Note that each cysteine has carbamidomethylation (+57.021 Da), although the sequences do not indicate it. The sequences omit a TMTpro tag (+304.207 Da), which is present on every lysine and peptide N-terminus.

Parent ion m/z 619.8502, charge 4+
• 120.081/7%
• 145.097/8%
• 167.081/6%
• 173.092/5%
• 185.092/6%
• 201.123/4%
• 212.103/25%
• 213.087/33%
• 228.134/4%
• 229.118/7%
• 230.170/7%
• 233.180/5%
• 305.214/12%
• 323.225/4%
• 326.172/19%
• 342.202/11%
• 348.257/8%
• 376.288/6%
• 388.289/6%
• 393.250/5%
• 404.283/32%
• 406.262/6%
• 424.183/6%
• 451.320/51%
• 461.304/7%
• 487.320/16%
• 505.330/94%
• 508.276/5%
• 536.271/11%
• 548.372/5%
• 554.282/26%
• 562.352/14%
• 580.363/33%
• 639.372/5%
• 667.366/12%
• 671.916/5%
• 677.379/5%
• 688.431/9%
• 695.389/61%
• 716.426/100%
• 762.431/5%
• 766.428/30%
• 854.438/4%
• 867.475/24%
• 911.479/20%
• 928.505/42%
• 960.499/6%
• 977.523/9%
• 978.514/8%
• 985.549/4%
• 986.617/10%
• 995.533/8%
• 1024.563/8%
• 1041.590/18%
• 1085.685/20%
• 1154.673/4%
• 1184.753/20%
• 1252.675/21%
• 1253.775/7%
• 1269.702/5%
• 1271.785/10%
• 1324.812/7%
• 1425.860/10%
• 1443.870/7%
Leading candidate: VTPNPDLLDLVQTADEK (0.99)
PTMs: only the fixed ones; Formula: C97[13C]14H184N22[15N]4O36; Theoretical neutral mass: 2475.3718 Da; Intensity explained: 80%; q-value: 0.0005; Source protein: Synaptopodin (Synpo, Q9Z327); Location: 622-638; Species: Rattus norvegicus
Fragment ions: 716.426: b4+, 505.330: b2+, 695.389: y3+, 451.320: y1+, 928.505: b6+, 580.363: y2+, 213.087: internal PD, 404.283: b1+, 766.428: y4+, 554.282: internal PDLLD, 212.103: internal PN, 867.475: y5+, 1252.675: b9-NH3+, 911.479: b6-NH3+, 326.172: internal PDL, 1041.590: b7+, 487.320: b2-H2O+, 562.352: y2-H2O+, 305.214: intact tag, 667.366: internal PDLLDL, 342.202: internal DLL, 688.431: a4+, 977.523: y6-H2O+, 1024.563: b7-NH3+, 978.514: y6-NH3+, 145.097: internal TA-CO, 995.533: y6+, 229.118: internal DL, 424.183: internal PNPD, 185.092: internal PD-CO, 376.288: a1+, 173.092: internal TA, 1269.702: b9+, 677.379: y3-H2O+, 201.123: internal DL-CO, 228.134: internal VQ, 1154.673: b8+

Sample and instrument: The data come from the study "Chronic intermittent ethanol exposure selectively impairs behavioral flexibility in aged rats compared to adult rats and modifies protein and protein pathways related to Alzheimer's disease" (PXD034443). Species sampled: Rattus norvegicus. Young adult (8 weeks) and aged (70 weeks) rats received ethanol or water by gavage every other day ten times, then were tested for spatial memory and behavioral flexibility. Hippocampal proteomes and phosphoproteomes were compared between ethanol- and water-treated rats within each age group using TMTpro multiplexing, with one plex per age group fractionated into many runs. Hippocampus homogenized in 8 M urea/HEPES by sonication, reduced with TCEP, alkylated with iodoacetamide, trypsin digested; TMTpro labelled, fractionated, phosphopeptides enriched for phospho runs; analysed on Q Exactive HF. Sample conditions: material: hippocampus; time: aged (70 weeks old at start); tmt mix: ethanol gavage and water gavage rats; fraction: 24. enzyme=trypsin. Spectra were acquired on Q Exactive HF.